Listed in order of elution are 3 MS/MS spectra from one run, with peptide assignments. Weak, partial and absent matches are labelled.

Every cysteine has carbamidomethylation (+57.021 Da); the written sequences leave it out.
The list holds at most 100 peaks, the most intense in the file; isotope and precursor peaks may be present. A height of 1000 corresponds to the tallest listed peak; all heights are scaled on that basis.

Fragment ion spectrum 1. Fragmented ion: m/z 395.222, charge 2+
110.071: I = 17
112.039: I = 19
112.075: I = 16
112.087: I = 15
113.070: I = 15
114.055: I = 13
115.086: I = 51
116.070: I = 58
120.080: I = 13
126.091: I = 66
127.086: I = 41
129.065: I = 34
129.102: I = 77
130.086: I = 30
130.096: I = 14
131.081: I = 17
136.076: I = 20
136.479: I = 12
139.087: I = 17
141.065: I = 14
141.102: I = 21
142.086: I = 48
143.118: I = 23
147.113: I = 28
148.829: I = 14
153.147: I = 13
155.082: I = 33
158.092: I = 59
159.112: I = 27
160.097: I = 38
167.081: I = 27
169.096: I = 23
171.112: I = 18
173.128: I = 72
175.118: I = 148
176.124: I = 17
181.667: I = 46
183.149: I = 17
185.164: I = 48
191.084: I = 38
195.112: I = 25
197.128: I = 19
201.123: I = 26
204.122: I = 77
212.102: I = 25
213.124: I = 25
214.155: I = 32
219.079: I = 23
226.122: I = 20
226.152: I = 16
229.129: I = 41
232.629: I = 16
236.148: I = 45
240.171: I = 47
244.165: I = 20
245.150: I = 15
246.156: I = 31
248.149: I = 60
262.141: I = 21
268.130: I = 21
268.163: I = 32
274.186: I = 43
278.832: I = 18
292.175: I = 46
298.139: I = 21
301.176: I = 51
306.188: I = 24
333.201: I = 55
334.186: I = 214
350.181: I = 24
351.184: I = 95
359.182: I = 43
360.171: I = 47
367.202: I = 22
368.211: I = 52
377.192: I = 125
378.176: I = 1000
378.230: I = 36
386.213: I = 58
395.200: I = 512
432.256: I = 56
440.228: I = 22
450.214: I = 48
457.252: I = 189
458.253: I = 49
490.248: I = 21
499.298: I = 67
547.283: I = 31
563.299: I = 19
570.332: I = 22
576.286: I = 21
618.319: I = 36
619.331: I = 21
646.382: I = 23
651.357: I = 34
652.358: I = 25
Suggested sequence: no reliable match

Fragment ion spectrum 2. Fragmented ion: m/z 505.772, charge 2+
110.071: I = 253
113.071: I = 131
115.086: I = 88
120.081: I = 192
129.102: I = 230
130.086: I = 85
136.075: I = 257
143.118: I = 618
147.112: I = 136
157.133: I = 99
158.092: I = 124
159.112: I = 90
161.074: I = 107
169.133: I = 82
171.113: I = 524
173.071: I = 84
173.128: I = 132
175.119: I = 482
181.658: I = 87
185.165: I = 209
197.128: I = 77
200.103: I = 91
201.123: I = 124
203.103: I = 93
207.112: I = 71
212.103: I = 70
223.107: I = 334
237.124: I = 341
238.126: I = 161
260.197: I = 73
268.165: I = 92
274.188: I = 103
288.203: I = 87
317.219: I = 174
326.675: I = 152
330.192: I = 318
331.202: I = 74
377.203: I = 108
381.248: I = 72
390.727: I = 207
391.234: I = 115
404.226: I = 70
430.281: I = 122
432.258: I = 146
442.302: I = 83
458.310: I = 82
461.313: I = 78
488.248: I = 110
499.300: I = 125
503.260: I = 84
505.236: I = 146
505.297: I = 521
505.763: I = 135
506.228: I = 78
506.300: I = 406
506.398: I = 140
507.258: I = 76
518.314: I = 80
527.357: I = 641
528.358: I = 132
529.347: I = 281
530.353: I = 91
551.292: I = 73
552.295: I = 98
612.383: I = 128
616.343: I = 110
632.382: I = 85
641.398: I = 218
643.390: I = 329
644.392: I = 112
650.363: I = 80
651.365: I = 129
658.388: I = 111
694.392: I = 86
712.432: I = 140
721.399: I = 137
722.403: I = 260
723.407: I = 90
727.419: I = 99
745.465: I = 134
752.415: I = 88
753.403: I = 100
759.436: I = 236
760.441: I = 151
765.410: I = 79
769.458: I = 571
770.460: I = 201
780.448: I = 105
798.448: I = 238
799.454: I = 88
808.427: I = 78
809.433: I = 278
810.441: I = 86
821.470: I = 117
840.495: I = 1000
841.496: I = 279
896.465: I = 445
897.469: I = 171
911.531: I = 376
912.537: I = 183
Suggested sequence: TEHNVVGVR
P(correct): 90%
Fragment matches:
- immonium H, 110.071
- y_1-17, 158.092
- y_1, 175.119
- a_2, 203.103
- y_2, 274.188
- y_7^2, 390.727
- y_4, 430.281
- y_5, 529.347
- y_5 M+1, 530.353
- y_6, 643.390
- y_6 M+1, 644.392
- y_7, 780.448

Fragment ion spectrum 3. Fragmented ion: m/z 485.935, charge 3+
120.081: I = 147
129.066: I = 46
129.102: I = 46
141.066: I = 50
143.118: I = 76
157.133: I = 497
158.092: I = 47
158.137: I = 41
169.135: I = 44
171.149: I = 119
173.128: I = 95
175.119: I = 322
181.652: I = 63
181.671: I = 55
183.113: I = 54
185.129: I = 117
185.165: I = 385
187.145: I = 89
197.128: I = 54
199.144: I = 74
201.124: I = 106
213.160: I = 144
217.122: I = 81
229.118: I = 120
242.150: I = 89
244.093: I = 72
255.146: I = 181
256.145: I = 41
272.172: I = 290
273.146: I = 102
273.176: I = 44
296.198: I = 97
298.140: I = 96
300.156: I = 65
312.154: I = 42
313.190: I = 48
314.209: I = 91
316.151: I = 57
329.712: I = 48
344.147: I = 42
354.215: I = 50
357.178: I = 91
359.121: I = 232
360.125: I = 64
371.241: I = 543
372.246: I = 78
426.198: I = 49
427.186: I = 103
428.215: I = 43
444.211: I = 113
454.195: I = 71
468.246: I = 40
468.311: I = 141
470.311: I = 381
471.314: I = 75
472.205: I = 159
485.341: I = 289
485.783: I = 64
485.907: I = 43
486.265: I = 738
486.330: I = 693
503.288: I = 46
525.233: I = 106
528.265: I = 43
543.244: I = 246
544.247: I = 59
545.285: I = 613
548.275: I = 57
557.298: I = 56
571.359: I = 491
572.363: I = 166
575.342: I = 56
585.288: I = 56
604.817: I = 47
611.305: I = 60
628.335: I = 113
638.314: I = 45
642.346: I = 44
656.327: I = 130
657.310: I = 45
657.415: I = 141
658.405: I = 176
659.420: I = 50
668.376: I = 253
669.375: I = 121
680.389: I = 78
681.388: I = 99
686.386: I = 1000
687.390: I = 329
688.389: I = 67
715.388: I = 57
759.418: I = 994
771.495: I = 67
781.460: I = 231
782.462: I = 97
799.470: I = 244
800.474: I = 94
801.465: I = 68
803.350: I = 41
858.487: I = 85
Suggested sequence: not identified
Some peaks fit a peptide that may have been co-isolated: ALGADDIIDTVVPR/3 at m/z 485.60, with y_1 175.119, b_2 185.129, b_3 242.150, y_2 272.172, b_4 313.190, y_3 371.241, b_5 428.215, y_4 470.311, b_6 543.244, y_5 571.359, b_7 656.327, y_6 686.386, y_7 799.470

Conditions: Biological source: Mycobacterium tuberculosis H37Rv. The peptides come from proteins digested with trypsin. The instrument was Orbitrap Eclipse.